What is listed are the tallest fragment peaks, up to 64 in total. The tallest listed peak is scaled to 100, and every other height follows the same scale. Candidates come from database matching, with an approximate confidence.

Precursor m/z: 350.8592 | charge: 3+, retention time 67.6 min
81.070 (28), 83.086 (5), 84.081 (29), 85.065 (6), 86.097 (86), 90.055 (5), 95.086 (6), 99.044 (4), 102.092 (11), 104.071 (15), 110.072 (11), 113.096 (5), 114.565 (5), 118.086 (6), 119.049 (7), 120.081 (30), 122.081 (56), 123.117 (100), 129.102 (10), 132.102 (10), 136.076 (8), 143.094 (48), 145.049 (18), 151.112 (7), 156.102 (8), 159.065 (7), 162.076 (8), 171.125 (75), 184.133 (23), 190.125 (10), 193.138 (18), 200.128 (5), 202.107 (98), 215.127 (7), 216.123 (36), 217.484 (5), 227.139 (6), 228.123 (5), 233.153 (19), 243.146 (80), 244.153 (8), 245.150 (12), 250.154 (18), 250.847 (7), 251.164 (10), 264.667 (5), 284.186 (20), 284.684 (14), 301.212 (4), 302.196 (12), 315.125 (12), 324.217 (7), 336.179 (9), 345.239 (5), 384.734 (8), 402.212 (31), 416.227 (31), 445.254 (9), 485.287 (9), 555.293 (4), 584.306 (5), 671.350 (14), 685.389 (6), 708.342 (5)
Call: KEIYHFTL
Reliability: good, 90%
Close rivals: none close
Mods: none; Elemental formula: C51H75N11O13; Calculated monoisotopic mass: 1049.5546 Da; Intensity explained: 18%; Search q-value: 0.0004; Measured neutral mass: 1049.556 Da
Fragment annotation: 132.102: y1 +L, 233.153: y2 +T, 671.350: b5, 336.179: b5++, 84.081: imm K-NH3, 86.097: imm L/I, 110.072: imm H, 120.081: imm F, 136.076: imm Y

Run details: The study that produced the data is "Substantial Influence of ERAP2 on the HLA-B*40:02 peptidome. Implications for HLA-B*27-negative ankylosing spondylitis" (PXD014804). The biological source of the sample is Homo sapiens. Sample details: strain: HMy2.C1R transfected with HLA-B*40:02; material: B lymphoblastoid cells; extract: HLA class I-bound peptides (W6/32 immunoaffinity, acid elution). Protease treatment was omitted before the peptides were measured. Measured on Q Exactive (HCD).